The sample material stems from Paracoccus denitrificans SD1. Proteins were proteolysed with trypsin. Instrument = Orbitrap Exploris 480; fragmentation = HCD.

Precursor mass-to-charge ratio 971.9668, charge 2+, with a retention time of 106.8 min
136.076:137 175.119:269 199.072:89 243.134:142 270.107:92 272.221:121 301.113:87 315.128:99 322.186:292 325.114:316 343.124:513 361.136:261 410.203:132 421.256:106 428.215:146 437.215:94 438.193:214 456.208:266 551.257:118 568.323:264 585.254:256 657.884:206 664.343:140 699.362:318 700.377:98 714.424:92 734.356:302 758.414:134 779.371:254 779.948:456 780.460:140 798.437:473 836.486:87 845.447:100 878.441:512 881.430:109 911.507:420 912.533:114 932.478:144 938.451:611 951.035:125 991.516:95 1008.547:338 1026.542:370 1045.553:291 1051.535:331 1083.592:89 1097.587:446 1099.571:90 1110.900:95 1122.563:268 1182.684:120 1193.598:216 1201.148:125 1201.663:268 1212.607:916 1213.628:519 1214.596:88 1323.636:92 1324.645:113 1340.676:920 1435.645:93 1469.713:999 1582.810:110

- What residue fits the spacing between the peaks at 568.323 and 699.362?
  Gap of 131.039 observed, consistent with residue mass 131.040 for methionine (M).

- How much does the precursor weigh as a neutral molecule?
  Mass (neutral) 1941.919 Da, computed as (m/z − 1.00728) × 2.

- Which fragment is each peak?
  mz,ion
175.12,y1
199.07,b2-H2O
243.13,int IE
315.13,int QDA
322.19,y2
343.12,b4-H2O
361.14,b4
421.26,y3
456.21,b5-H2O
568.32,y4
585.25,b6-H2O
699.36,y5
798.44,y6
911.51,y7
1008.55,y8-H2O
1026.54,y8
1097.59,y9
1212.61,y10
1323.64,y11-NH3
1324.65,y11-NH3 13C
1340.68,y11
1469.71,y12
1582.81,y13

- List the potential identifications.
  ESGSIEQDADIVMFVFR
Estimated confidence: firm